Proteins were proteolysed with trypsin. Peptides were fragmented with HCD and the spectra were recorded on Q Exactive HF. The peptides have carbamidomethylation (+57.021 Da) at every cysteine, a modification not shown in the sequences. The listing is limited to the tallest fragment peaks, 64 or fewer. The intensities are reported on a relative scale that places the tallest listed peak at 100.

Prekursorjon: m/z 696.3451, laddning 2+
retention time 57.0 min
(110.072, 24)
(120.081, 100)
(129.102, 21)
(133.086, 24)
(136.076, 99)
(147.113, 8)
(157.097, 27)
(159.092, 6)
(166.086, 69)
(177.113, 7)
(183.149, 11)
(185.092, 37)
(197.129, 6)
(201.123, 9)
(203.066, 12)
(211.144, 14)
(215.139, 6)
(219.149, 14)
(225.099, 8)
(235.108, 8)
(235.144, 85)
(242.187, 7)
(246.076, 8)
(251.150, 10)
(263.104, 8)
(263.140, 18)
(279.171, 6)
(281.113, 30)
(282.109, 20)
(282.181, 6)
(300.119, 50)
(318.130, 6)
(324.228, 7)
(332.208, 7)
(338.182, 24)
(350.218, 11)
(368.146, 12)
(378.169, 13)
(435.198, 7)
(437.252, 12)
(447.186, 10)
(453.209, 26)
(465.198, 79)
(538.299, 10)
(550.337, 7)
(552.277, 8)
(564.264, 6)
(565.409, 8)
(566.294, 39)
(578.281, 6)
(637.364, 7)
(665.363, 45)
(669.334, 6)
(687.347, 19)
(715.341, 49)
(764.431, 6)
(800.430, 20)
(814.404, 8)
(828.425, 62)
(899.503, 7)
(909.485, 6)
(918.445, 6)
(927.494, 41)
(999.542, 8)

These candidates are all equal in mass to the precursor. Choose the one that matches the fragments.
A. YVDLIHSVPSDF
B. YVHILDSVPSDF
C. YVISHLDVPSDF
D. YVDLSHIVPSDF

Pick D, YVDLSHIVPSDF. Matched ions (b and y): 9 for A, 8 for B, 8 for C and 12 for D.

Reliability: 99%
Peak identities: immonium F = 120.08, immonium Y = 136.08, a2 = 235.14, y4 = 465.20, y1 = 166.09, b7 = 828.43, int PSD = 300.12, b6 = 715.34, b8 = 927.49, int PS = 185.09, y2 = 281.11, int PS-CO = 157.10, int DLSH = 453.21, int LSH = 338.18, immonium H = 110.07, a7 = 800.43, int PSD-H2O = 282.11, prec-H2O²⁺ = 687.35, b2 = 263.14, b3 = 378.17, int SHIV = 437.25, int SD = 203.07, y3 = 368.15, int HIV = 350.22, y4-H2O = 447.19, int HI = 251.15, int LS = 201.12, y7 = 814.40, int SH = 225.10, y2-H2O = 263.10, a8 = 899.50, int VP = 197.13, b5 = 578.28, y5 = 564.26, b8-H2O = 909.49